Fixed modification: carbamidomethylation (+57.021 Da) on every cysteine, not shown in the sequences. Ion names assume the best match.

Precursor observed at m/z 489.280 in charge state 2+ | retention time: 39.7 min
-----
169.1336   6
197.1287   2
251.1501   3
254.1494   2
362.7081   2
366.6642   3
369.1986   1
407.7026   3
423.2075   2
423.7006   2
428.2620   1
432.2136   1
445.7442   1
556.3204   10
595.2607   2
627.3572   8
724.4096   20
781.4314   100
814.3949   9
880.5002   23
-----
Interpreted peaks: a2 = 169.1336, b2 = 197.1287, b3 = 254.1494, y8++ = 362.7081, y4 = 428.2620, y6 = 556.3204, y7 = 627.3572, y8 = 724.4096, y9 = 781.4314, y10 = 880.5002
Peptide: PVGPAGAVGPR [very strong]
Modified residues: none
Formula: C43H72N14O12
Calculated monoisotopic mass: 976.5454 Da
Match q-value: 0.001
Protein's organism: Homo sapiens
Precursor neutral mass: 976.545 Da

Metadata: Derived from Homo sapiens. Conditions of this sample: clinical group: ovarian cancer metastasis; extract: ECM enrichment, urea solubilization, trypsin digest. Enzyme: trypsin. The experiment used Q Exactive as its mass spectrometer.